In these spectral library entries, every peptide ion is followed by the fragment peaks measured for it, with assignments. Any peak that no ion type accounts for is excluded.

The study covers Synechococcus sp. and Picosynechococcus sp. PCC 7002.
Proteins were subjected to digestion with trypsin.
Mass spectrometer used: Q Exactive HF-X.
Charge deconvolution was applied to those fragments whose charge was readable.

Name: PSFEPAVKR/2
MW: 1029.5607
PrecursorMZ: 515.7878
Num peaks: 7
235.107 17 int. SF
303.215 10 y2
314.150 19 b3-H2O
461.194 14 b4
570.371 100 y5
846.478 56 y7
933.503 71 y8
Certainty: very high

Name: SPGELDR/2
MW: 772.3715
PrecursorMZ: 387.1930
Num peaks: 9
224.104 3 b3-H2O
242.113 3 b3
273.117 5 y2-NH3
284.125 3 int. PGE
403.231 16 y3
532.275 14 y4
572.270 4 y5-NH3
589.293 100 y5
686.346 31 y6
Certainty: very high